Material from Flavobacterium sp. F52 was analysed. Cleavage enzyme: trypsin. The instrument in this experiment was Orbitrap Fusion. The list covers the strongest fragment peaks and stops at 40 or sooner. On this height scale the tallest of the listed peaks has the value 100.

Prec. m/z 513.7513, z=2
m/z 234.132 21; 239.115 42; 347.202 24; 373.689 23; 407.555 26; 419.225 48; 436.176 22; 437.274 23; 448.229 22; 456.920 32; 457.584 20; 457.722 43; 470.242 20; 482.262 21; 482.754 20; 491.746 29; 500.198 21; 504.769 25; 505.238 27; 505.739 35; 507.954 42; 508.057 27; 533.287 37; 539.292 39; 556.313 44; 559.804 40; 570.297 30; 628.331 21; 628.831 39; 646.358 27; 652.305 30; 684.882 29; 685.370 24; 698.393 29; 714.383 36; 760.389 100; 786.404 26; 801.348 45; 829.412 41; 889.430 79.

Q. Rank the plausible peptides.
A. HENLADATR (99%)

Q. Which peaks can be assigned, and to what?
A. 239.115 = a2, 347.202 = y3, 505.238 = precursor-NH3^2, 628.331 = y6-H2O, 646.358 = y6, 760.389 = y7, 889.430 = y8

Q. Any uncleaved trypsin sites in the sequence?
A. No, none.

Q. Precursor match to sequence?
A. Theory gives m/z 513.7518; the error is then -0.9 ppm.